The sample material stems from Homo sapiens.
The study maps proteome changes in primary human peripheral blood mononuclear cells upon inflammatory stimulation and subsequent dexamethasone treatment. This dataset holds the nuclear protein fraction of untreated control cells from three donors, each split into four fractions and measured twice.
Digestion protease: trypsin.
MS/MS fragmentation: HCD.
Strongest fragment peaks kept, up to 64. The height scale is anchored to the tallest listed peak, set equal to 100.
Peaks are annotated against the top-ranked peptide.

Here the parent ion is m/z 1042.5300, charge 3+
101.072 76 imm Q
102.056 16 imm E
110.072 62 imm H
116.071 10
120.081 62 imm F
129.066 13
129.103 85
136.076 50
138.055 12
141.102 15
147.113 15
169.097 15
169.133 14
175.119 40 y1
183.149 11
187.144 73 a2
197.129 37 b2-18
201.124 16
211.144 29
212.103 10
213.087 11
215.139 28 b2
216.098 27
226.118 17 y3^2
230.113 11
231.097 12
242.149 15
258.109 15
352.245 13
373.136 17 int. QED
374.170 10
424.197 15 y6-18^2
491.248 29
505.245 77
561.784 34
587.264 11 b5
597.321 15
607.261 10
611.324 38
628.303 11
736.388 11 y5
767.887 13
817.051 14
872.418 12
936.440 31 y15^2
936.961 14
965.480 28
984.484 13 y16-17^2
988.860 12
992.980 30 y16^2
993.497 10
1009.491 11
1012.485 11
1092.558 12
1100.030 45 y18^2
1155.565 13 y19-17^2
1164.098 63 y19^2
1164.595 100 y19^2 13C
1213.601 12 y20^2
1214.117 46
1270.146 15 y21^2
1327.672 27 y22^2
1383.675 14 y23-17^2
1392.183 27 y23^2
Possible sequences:
* TLQEDLVKDVLSNAHIQNELEREFER, 90%
Mods: none
Chemical formula: C134H217N39O47
Theoretical neutral mass: 3124.5789 Da
Mass error: -3.4 ppm
Share of listed intensity explained: 51%
Bond coverage: 12 of 25
Neutral mass: 3124.568 Da